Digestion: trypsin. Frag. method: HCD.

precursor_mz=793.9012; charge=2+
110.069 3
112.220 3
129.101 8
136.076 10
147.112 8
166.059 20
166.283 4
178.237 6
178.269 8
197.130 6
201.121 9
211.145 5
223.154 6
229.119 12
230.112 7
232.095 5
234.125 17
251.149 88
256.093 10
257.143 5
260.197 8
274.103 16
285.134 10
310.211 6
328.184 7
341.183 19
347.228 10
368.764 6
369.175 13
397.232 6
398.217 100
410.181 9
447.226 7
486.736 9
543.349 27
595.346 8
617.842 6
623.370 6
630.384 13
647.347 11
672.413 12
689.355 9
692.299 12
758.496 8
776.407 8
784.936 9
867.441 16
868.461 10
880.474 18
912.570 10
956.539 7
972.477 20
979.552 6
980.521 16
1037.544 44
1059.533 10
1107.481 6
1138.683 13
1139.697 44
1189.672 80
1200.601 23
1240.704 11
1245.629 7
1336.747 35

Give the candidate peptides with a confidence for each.
EGSLYGIEDYTVLK (prob. 99%)

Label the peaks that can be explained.
147.112 (y1), 260.197 (y2), 623.370 (y5), 867.441 (y7), 980.521 (y8), 1037.544 (y9), 1200.601 (y10), 274.103 (b3), 129.101 (y1-18), 256.093 (b3-18), 369.175 (b4-18), 136.076 (imm. Y)

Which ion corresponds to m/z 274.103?
The ion at m/z 274.103 is b3, corresponding to the first 3 residues (EGS), charge 1+.

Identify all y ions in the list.
y1, y2, y5, y7, y8, y9 and y10.

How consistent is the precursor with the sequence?
m/z calculated: 793.9011. Resulting error: +0.2 ppm.

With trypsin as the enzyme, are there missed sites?
No missed sites.